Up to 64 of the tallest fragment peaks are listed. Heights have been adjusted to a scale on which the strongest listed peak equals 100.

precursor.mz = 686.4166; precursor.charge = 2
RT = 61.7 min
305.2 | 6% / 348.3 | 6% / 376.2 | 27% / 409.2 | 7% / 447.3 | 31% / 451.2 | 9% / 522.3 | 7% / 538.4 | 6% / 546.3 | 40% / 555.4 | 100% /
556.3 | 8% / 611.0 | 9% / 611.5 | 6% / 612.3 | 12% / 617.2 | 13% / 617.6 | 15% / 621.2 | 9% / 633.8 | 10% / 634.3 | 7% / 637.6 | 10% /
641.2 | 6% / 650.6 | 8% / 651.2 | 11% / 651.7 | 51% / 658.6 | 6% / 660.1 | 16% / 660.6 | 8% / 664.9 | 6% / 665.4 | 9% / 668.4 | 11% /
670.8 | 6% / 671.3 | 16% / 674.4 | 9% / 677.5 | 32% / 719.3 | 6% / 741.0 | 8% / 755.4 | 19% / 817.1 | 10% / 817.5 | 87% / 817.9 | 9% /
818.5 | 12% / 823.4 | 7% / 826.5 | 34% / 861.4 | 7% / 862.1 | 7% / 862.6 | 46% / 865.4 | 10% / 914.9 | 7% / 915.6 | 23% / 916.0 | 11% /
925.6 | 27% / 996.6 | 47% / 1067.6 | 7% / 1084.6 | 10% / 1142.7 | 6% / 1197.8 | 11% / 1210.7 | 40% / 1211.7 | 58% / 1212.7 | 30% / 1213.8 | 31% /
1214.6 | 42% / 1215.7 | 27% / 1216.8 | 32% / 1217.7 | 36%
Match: [TMTpro]-AAVAAEPAVLR - 99%
Molecular formula: C55[13C]7H107N15[15N]2O17
Precursor error: -1.5 ppm
Explained intensity: 41%
From protein: SseB protein N-terminal domain-containing protein (KY5_1399c, A0A291Q4J0)
Residues: 166-176
Taxon: Streptomyces formicae
Observed mass: 1370.819 Da
Order taken from the database: A5-E6, P7-V9
Interpreted peaks: a1 348.3, b1 376.2, b2 447.3, y5-NH3 538.4, b3 546.3, y5 555.4, y5 isotope 556.3, b4 617.2, prec-H2O++ 677.5, y7 755.4, b6 817.5, y8 826.5, y9 925.6, y10 996.6, b9-NH3 1067.6, b9 1084.6, b10 1197.8

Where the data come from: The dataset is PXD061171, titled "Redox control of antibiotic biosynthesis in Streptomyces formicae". Sample organism: Streptomyces formicae. Conditions of this sample: material: whole-cell biomass; medium: SFM agar; time: 5 days growth. Proteolytic enzyme: trypsin. The mass spectrometer used was Orbitrap Eclipse, with CID as the fragmentation method. Expect fragment mass errors of up to 0.5 m/z.